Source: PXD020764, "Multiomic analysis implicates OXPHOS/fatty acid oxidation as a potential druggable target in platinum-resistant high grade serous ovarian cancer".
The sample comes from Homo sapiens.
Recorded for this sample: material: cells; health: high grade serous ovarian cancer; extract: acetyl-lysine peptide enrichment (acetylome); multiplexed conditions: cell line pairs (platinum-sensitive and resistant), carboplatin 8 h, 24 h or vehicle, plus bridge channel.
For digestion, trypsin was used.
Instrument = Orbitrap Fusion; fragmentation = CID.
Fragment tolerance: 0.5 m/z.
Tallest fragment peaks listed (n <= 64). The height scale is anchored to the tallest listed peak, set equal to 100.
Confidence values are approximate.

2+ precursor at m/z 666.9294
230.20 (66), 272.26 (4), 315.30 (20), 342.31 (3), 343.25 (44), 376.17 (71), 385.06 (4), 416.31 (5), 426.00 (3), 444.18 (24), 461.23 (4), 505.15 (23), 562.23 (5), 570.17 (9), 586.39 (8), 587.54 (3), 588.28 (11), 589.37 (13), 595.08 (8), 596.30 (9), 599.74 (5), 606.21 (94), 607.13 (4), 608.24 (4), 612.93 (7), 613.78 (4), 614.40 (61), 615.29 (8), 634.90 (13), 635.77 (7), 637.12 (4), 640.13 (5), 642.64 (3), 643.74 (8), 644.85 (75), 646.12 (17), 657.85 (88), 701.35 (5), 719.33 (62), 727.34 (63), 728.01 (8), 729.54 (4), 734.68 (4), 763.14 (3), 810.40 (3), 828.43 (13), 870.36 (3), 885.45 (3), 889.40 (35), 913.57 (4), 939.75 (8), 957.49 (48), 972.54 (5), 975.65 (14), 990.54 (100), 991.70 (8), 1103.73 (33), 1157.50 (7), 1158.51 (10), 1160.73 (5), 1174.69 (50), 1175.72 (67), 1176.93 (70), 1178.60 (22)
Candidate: [+229.1629]-LTK[+42.0106]LTEK[+229.1629] (0.99)
Elemental formula: C55[13C]8H111N11[15N]2O17
Explained intensity: 58%
Species: Homo sapiens
Peaks accounted for:
230.20 66 unknown
272.26 4 unknown
315.30 20 a1
342.31 3 unknown
343.25 44 b1
376.17 71 y1
385.06 4 unknown
416.31 5 a2
426.00 3 unknown
444.18 24 b2
461.23 4 unknown
505.15 23 y2
562.23 5 unknown
570.17 9 unknown
586.39 8 a3
587.54 3 unknown
588.28 11 y3-H2O
589.37 13 unknown
595.08 8 unknown
596.30 9 b3-H2O
599.74 5 unknown
606.21 94 y3
607.13 4 y3 M+1
608.24 4 unknown
612.93 7 unknown
613.78 4 unknown
614.40 61 b3
615.29 8 b3 M+1
634.90 13 unknown
635.77 7 unknown
637.12 4 unknown
640.13 5 unknown
642.64 3 unknown
643.74 8 unknown
644.85 75 unknown
646.12 17 unknown
657.85 88 p-H2O++
701.35 5 y4-H2O
719.33 62 y4
727.34 63 b4
728.01 8 unknown
729.54 4 unknown
734.68 4 unknown
763.14 3 unknown
810.40 3 b5-H2O
828.43 13 b5
870.36 3 unknown
885.45 3 unknown
889.40 35 y5
913.57 4 unknown
939.75 8 unknown
957.49 48 b6
972.54 5 y6-H2O
975.65 14 unknown
990.54 100 y6
991.70 8 y6 M+1
1103.73 33 unknown
1157.50 7 unknown
1158.51 10 unknown
1160.73 5 unknown
1174.69 50 unknown
1175.72 67 unknown
1176.93 70 unknown
1178.60 22 unknown